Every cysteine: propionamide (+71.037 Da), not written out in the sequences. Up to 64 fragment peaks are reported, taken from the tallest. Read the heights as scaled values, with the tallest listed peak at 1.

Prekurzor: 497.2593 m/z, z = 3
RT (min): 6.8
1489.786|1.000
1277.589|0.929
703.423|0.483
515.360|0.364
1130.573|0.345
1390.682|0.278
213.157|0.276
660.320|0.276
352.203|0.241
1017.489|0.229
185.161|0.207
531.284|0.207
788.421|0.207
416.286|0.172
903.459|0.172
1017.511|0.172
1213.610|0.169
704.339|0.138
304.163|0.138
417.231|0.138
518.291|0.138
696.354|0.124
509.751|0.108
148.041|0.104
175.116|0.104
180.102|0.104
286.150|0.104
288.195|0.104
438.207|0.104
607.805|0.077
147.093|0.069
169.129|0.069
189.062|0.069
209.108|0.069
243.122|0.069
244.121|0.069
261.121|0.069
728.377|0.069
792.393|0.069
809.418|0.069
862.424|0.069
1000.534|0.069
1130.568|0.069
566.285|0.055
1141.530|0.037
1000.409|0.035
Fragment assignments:
mz,ion
175.116,y1 +R
304.163,y2 +E
531.284,y4 +NL
660.320,y5 +E
788.421,y6 +K
903.459,y7 +D
1017.489,y8 +N
1130.573,y9 +L
1277.589,y10 +M(+15.99)
1390.682,y11 +L
213.157,b2 +VL
286.150,y2-H2O
1213.610,y10-CH4SO
185.161,a2
Proposed sequence: VLM(+15.99)LNDKENLER [high]
Modifications: oxidation on M3 | Calculated monoisotopic mass: 1488.7606 Da | Mass error: -3.1 ppm | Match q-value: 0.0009 | Protein's organism: Dicentrarchus labrax | Precursor neutral mass: 1488.756 Da

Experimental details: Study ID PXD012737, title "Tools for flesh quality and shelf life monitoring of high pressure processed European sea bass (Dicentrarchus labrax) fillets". The biological material was derived from Dicentrarchus labrax. Myofibrillar (Tris/DTT/SDS) or sarcoplasmic (Tris) muscle extracts, acrylamide alkylation, short-GeLC in-gel trypsin digestion, C18 cleanup; nanoLC ChromXP C18 45 min gradient, TripleTOF 5600, IDA library of pooled mixture then SWATH per pool. For digestion, trypsin was used. Recorded on TripleTOF 5600.